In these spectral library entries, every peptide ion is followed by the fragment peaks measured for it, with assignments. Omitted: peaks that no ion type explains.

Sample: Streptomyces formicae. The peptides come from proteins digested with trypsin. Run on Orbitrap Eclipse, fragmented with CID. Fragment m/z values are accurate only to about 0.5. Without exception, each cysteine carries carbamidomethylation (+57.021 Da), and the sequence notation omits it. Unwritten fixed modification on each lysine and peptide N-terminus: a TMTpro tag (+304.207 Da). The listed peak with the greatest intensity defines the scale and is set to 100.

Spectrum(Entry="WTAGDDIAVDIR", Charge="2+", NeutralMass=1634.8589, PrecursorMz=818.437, masses=[288.20, 463.23, 491.25, 592.35, 663.46, 686.43, 687.40, 801.49, 809.46, 835.36, 950.49, 951.41, 973.61, 1044.57, 1063.52, 1134.56, 1145.61, 1146.56, 1233.58, 1331.70, 1348.69, 1349.65, 1461.73], heights=[34, 5, 12, 5, 4, 20, 3, 21, 17, 11, 28, 3, 9, 5, 6, 5, 20, 5, 7, 4, 100, 13, 5], annotation=["y2", "a1", "b1", "b2", "b3", "y6", "y6 13C", "y7", "precursor-H2O^2", "b5", "b6", "b6 13C", "y9", "y10", "b7", "b8", "y11", "y11 13C", "b9", "b10-NH3", "b10", "b10 13C", "b11"])
Assignment confidence: 0.99

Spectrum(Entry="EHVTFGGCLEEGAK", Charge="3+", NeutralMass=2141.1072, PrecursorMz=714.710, masses=[386.19, 451.28, 452.22, 488.20, 516.86, 522.36, 571.19, 579.45, 580.42, 596.87, 653.31, 670.42, 671.38, 690.40, 691.33, 708.47, 771.45, 782.35, 810.85, 819.49, 837.45, 838.50, 846.33, 918.44, 950.53, 1032.54], heights=[6, 67, 8, 11, 13, 28, 11, 92, 24, 63, 43, 23, 5, 39, 8, 18, 15, 100, 45, 8, 39, 7, 58, 10, 14, 6], annotation=["b4^2", "y1", "y1 13C", "b6^2", "b7^2", "y2", "b2", "y3", "y3 13C", "b8^2", "b9^2", "b3", "b3 13C", "y4-H2O", "y4-H2O 13C", "y4", "b4", "b11^2", "b12^2", "y5-H2O", "y5", "y5 13C", "b13^2", "b5", "y6", "b7"])
Assignment confidence: 0.99

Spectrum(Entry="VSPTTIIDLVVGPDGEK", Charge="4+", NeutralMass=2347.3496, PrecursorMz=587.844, masses=[425.30, 451.40, 453.75, 503.34, 552.78, 566.50, 570.32, 580.40, 609.32, 622.89, 637.35, 666.94, 672.41, 721.95, 750.43, 790.50, 903.56, 906.52], heights=[26, 54, 100, 30, 18, 12, 4, 4, 5, 19, 3, 16, 47, 78, 16, 5, 3, 3], annotation=["y5^2", "y1", "y6^2", "y7^2", "y8^2", "b8^2", "b3-H2O", "y2", "y9^2", "b9^2", "y3", "y10^2", "b10^2", "b11^2", "b12^2", "b5", "b6", "y6"])
Assignment confidence: 0.99

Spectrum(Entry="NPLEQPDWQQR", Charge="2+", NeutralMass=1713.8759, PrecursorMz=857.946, masses=[391.26, 419.25, 420.26, 431.17, 516.32, 601.38, 617.31, 618.23, 629.42, 758.45, 759.49, 829.42, 830.28, 886.53, 887.48, 939.43, 940.49, 957.43, 958.51, 1068.49, 1081.60, 1086.51, 1098.55, 1099.45, 1199.54, 1279.62, 1284.62, 1296.62, 1297.62, 1412.69, 1540.79], heights=[6, 44, 3, 3, 4, 4, 80, 9, 12, 41, 5, 40, 5, 35, 4, 4, 7, 36, 7, 2, 3, 17, 64, 10, 5, 5, 5, 100, 20, 3, 8], annotation=["a1", "b1", "b1 13C", "y3", "b2", "a3", "y4", "y4 13C", "b3", "b4", "b4 13C", "y6", "y6 13C", "b5", "b5 13C", "y7-H2O", "y7-NH3", "y7", "y7 13C", "y8-H2O", "b7-NH3", "y8", "b7", "b7 13C", "y9", "y10-NH3", "b8", "y10", "y10 13C", "b9", "b10"])
Assignment confidence: 0.99